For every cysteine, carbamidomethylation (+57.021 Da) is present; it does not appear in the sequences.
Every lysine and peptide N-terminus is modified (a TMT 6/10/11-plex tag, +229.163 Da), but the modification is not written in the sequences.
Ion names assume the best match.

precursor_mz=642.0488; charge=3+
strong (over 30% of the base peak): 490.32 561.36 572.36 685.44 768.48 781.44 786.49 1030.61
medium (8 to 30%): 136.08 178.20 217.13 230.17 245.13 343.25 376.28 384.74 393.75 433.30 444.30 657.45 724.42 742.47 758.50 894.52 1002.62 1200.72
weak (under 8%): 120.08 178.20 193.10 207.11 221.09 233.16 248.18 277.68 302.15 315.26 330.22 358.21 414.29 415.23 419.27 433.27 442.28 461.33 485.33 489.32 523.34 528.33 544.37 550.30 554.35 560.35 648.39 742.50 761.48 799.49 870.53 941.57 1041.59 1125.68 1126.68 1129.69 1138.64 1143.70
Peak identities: 120.08: imm. F, 136.08: imm. Y, 193.10: int. GY-28, 217.13: int. PF-28, 221.09: int. GY, 230.17: intact tag, 245.13: int. PF, 315.26: a1, 343.25: b1, 358.21: int. PFI, 376.28: y1, 415.23: int. PFIG, 433.30: y2, 444.30: b2, 490.32: y3, 544.37: a3, 554.35: b3-18, 561.36: y4, 572.36: b3, 657.45: a4, 685.44: b4, 724.42: y5, 758.50: a5, 768.48: b5-18, 781.44: y6, 786.49: b5, 894.52: y7, 1002.62: a7, 1030.61: b7, 1041.59: y8, 1125.68: b8-18, 1126.68: b8-17, 1138.64: y9, 1143.70: b8, 1200.72: b9
Top candidate: ITQLTPFIGYAGGK (confidence 99%)
Modifications: only the fixed ones; Formula: C85[13C]8H148N18[15N]2O23; Mass error: +0.5 ppm; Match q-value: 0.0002; Taxon: Mus musculus; Precursor neutral mass: 1923.125 Da; Order not fixed by the main ion series: none
Probable second peptide in the scan: IAAYLFK/2 at m/z 642.41, with 414.29: b2, 485.33: b3, 523.34: y2, 648.39: b4, 761.48: b5, 799.49: y4, 870.53: y5, 941.57: y6

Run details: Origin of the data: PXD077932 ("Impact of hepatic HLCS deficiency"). Source organism: Mus musculus. Recorded for this sample: run type: fraction series; material: liver; genotype: Hlcs floxed; time: 24 h fasted; tmt mix: eGFP-injected control and iCre-injected Hlcs liver knockout; fraction: 24. Protein digestion was performed with trypsin. MS instrument: Orbitrap Fusion Lumos | fragmentation: HCD.